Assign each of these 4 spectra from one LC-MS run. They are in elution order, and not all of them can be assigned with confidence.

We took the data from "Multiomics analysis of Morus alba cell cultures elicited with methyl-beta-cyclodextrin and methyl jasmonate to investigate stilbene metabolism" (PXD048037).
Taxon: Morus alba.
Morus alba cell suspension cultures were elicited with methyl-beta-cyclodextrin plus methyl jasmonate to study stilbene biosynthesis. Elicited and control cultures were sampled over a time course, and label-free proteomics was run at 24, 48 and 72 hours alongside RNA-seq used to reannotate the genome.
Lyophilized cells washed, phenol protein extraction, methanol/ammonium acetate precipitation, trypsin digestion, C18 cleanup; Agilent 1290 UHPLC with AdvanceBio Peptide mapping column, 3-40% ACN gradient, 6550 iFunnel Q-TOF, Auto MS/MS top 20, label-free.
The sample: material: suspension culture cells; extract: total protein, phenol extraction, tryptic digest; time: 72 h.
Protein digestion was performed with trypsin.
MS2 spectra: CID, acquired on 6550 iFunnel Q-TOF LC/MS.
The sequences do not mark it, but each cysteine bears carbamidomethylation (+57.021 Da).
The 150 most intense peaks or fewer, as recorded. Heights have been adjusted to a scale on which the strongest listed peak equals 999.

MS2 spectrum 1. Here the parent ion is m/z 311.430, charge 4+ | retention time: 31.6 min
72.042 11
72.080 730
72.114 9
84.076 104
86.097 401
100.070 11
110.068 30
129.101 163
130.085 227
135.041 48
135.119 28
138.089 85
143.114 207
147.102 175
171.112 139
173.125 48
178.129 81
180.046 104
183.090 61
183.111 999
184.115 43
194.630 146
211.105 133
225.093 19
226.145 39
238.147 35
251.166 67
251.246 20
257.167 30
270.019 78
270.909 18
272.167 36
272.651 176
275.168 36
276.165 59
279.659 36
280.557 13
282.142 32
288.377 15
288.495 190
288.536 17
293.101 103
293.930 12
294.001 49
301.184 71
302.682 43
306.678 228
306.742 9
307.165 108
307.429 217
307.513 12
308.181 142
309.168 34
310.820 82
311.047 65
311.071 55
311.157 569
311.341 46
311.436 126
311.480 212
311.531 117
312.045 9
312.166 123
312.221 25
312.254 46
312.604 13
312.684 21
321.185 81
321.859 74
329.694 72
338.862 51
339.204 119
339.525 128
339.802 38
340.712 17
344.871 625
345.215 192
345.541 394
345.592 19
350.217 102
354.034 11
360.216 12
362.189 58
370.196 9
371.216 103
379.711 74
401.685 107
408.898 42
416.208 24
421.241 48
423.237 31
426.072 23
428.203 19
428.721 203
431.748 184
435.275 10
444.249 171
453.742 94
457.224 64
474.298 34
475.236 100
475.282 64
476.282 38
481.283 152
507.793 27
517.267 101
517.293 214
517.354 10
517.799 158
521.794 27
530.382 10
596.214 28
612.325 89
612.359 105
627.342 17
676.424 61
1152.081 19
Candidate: no confident match

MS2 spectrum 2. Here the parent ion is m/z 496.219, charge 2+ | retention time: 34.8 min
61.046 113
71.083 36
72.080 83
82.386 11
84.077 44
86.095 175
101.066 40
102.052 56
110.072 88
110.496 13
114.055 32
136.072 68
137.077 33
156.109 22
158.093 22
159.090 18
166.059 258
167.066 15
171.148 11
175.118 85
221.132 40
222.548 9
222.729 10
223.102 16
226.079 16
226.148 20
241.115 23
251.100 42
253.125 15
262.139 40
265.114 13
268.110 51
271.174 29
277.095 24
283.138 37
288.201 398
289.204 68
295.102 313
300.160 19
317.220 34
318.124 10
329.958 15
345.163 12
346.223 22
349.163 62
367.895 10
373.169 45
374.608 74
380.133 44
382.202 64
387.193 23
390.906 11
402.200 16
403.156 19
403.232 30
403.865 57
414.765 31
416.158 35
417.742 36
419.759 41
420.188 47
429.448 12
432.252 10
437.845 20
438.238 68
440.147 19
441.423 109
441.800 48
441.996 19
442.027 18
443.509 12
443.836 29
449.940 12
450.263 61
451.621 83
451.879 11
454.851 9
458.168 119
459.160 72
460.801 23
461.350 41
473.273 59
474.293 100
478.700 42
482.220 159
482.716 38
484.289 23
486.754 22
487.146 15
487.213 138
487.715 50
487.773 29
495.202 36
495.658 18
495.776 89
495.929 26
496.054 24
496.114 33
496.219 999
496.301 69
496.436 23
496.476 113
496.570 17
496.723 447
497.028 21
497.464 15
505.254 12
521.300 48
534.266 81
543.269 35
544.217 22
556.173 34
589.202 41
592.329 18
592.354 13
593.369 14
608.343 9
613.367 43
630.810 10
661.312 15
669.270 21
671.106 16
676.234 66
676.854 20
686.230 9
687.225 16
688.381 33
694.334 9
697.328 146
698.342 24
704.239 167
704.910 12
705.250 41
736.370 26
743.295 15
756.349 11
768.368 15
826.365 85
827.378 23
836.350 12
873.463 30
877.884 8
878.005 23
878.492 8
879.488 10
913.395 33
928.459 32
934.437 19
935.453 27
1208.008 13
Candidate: (fo)-HEYMDLR
Est. probability: 0.90
Ion assignments: 175.118: y1, 288.201: y2, 403.232: y3, 534.266: y4, 697.328: y5, 349.163: y5++, 826.365: y6, 166.059: b1, 295.102: b2, 458.168: b3, 589.202: b4, 704.239: b5, 158.093: y1-NH3, 271.174: y2-NH3, 277.095: b2-H2O, 440.147: b3-H2O, 686.230: b5-H2O, 676.234: a5, 487.213: precursor-H2O++, 496.219: precursor++, 86.095: imm L/I, 110.072: imm H, 136.072: imm Y, 289.204: y2 isotope, 487.715: precursor-H2O++ isotope

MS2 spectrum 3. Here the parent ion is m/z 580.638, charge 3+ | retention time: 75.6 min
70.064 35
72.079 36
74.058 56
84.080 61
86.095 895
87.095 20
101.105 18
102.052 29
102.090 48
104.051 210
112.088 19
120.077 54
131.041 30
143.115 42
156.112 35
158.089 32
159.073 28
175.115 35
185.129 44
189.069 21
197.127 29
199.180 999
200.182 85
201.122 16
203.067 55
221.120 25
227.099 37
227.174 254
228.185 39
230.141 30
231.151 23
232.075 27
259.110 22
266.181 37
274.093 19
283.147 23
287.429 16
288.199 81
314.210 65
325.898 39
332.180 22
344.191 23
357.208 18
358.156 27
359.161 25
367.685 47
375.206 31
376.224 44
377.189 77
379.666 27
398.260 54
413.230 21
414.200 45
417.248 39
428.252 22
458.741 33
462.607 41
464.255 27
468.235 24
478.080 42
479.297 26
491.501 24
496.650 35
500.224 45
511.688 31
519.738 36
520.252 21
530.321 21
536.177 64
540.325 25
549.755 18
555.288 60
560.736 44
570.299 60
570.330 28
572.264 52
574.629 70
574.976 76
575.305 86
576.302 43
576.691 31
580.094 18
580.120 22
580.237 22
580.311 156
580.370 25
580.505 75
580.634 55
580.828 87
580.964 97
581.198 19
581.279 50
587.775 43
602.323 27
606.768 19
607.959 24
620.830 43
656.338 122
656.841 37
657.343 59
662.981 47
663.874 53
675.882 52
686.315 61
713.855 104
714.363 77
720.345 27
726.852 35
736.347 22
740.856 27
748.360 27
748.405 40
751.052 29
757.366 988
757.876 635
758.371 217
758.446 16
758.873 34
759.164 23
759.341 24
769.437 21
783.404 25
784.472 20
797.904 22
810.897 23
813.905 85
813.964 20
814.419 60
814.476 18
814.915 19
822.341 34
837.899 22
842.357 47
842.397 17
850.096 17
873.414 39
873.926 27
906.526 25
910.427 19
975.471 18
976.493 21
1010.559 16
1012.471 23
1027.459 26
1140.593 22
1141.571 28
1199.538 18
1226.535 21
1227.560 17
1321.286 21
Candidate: not identified

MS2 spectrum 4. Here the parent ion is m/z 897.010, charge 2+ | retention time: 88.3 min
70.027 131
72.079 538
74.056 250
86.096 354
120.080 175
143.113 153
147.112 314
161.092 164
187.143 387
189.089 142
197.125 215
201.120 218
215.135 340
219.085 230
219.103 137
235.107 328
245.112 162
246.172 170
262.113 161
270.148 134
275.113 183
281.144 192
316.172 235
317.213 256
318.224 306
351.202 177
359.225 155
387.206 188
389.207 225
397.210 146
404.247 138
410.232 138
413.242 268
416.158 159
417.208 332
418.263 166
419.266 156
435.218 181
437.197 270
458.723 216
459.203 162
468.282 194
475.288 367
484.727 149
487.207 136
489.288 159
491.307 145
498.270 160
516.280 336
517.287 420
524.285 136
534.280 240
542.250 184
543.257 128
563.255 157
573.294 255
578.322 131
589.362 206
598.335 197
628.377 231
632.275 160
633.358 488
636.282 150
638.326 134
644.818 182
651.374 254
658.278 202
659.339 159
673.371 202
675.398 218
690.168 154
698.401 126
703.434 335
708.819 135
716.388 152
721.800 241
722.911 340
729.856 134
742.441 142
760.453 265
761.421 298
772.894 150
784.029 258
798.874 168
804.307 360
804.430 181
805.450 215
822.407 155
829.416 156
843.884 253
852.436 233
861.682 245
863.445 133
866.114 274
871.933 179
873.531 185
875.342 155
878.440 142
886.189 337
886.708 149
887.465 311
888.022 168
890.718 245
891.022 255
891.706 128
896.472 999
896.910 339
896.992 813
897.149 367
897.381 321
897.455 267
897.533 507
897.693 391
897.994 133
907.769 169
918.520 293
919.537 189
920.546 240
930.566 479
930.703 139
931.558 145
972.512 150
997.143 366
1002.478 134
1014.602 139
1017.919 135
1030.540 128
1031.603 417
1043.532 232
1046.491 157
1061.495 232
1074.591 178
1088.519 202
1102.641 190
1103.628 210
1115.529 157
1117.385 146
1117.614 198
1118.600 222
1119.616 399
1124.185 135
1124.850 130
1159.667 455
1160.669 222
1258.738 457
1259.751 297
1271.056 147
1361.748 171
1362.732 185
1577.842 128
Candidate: FSLSVVGATGLGLTATGLK isolated at M+1
Est. probability: 0.90
Ion assignments: 147.112: y1, 317.213: y3, 418.263: y4, 703.434: y7, 760.453: y8, 873.531: y9, 930.566: y10, 1031.603: y11, 1102.641: y12, 1159.667: y13, 1258.738: y14, 722.911: y16++, 235.107: b2, 435.218: b4, 534.280: b5, 633.358: b6, 761.421: b8, 742.441: y8-H2O, 417.208: b4-H2O, 516.280: b5-H2O, 72.079: imm V, 86.096: imm L/I, 120.080: imm F, 517.287: b5-H2O isotope, 1160.669: y13 isotope, 1259.751: y14 isotope